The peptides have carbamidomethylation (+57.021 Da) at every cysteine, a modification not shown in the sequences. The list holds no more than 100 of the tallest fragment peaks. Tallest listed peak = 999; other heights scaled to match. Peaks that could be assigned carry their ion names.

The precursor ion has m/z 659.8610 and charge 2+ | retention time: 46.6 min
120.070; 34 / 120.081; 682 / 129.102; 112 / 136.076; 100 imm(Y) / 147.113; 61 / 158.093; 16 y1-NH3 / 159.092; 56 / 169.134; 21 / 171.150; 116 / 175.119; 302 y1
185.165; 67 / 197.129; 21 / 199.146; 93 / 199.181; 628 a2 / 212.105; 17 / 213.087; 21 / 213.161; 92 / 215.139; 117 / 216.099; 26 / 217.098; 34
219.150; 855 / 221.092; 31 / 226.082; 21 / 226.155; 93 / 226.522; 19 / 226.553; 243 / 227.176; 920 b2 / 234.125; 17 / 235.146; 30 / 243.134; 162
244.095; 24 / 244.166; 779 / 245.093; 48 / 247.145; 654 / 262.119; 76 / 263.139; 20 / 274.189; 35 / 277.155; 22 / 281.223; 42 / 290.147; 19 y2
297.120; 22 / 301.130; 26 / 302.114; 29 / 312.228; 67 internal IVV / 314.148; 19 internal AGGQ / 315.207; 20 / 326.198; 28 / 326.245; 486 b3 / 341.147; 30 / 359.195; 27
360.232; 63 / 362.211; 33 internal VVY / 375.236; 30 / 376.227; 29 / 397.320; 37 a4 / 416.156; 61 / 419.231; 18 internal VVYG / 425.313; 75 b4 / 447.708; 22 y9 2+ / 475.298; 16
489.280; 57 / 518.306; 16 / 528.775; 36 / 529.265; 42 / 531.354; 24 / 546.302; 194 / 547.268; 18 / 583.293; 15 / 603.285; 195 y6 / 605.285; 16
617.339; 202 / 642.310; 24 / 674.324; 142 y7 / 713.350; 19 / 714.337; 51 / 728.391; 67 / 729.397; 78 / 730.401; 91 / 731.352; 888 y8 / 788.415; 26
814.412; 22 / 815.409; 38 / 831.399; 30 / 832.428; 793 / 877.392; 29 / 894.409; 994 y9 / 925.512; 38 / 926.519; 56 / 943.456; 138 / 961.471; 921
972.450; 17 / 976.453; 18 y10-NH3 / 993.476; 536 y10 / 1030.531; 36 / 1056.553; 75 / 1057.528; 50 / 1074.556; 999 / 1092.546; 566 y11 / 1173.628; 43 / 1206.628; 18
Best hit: IIVVYGAGGQADR
Estimated confidence: 50%
Competing matches: LIVVYGAGGQADR [50%]
These differ only by I and L, which have the same mass.
Precursor neutral mass: 1317.707 Da
Probably co-isolated: FVIETNAGNTVR (2+, m/z 660.85): 247.145: b2; 274.189: y2; 375.236: y3; 489.280: y4; 546.302: y5; 617.339: y6; 832.428: b8; 961.471: y9; 1074.556: y10; 1173.628: y11

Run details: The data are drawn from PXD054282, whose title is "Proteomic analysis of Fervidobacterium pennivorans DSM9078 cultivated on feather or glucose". Organism: Fervidobacterium pennivorans DSM 9078. The protease here was trypsin. Run on Orbitrap Exploris 480.